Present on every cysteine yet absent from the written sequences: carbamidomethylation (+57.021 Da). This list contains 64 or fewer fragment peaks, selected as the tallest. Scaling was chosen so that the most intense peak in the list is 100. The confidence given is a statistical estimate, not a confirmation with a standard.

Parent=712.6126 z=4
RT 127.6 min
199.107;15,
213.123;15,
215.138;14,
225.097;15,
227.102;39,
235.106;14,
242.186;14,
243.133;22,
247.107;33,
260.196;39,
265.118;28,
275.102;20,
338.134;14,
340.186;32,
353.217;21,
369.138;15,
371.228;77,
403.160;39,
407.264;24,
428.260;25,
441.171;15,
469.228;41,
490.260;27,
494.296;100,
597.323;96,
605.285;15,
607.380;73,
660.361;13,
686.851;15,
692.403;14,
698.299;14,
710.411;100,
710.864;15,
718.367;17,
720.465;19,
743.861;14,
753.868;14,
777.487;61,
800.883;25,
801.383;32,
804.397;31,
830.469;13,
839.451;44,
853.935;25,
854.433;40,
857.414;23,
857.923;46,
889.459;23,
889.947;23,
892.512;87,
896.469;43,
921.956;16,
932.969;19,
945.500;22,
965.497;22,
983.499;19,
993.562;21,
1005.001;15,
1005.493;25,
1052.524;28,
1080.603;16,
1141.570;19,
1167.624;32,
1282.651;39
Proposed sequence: KIEPELEGSSAVTSHDSSTN(deam)GLISFIK (prob. 99%)
Mods: deamidation on N20; Formula: C123H199N31O46; Theoretical neutral mass: 2846.4185 Da; Error: +1.0 ppm; Matched intensity: 72%; From protein: Glucose-6-phosphate isomerase (Gpi, P06745); Residues: 524-550; Precursor neutral mass: 2846.421 Da; Residues the ladder does not order: K1-I2, P4-E5, S14-H15, I26-K27
Assigned peaks:
* 494.296 = y4+
* 710.411 = b6+
* 597.323 = b5+
* 892.512 = y8+
* 371.228 = b3+
* 607.380 = y5+
* 777.487 = y7+
* 839.451 = b7+
* 896.469 = b8+
* 469.228 = internal IEPE
* 854.433 = y16++ 13C
* 260.196 = y2+
* 227.102 = internal EP
* 1282.651 = y12+
* 1167.624 = y11+
* 340.186 = internal IEP
* 804.397 = y15++
* 1052.524 = b10-H2O+
* 853.935 = y16++
* 407.264 = y3+
* 889.459 = y17++
* 965.497 = b9-H2O+
* 243.133 = internal IE
* 993.562 = y9+
* 353.217 = b3-H2O+
* 720.465 = y6+
* 1141.570 = b11+
* 983.499 = b9+
* 932.969 = y18++
* 1080.603 = y10+
* 225.097 = internal SH
* 441.171 = internal TSHD
* 1005.001 = y20++
* 199.107 = internal EP-CO
* 215.138 = internal IE-CO
* 692.403 = b6-H2O+
* 235.106 = internal SF
* 753.868 = y14++
* 242.186 = b2+

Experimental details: This sample is of Mus musculus origin. Recorded for this sample: material: whole brain lysate immunoprecipitate; treatment: anti-Gαo IP, GDP; dose: 100 µM nucleotide; extract: gel plug in-gel tryptic digest. Cleavage enzyme: trypsin. MS instrument: Q Exactive Plus.